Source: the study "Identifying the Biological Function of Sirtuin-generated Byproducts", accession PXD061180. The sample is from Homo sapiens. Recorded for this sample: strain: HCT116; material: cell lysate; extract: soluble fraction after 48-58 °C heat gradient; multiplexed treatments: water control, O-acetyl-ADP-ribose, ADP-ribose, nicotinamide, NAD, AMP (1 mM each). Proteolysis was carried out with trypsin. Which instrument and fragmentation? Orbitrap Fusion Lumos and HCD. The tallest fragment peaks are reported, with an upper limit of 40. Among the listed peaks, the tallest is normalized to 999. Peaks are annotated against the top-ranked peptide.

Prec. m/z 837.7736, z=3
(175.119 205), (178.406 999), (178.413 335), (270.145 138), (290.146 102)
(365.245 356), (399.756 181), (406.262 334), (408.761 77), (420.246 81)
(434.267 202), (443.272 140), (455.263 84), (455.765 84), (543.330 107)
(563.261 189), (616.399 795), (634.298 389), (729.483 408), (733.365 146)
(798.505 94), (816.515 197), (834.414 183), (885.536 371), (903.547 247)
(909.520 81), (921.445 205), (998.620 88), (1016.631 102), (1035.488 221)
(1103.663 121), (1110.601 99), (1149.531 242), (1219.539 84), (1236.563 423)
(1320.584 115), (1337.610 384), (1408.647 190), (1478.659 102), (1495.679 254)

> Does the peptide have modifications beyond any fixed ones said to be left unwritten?
Yes, the peptide bears a TMTpro tag on the N-terminus and carbamidomethylation on C18.

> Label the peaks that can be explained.
ion	m/z
y_1 +R	175.119
y_2 +D	290.146
y_4 +C[Carbamidomethyl]I	563.261
y_5 +A	634.298
y_6 +V	733.365
y_7 +T	834.414
y_8 +S	921.445
y_9 +N	1035.488
y_10 +N	1149.531
y_11 +S	1236.563
y_12 +T	1337.610
y_13 +A	1408.647
y_14 +S	1495.679
b_1 +[TMTpro]-T	406.262
b_3 +PL	616.399
b_4 +L	729.483
b_5 +S	816.515
b_6 +S	903.547
b_7 +L	1016.631
b_8 +S	1103.663
y_11-NH3	1219.539
y_12-NH3	1320.584
y_14-NH3	1478.659
b_5-H2O	798.505
b_6-H2O	885.536
b_7-H2O	998.620

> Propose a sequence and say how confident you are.
  [TMTpro]-TPLLSSLSATSNNSTVAC[Carbamidomethyl]IDR: 0.99

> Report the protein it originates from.
Epidermal growth factor receptor (EGFR, P00533), residues 1032 to 1052.

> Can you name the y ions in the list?
y1, y2, y4, y5, y6, y7, y8, y9, y10, y11, y12, y13 and y14.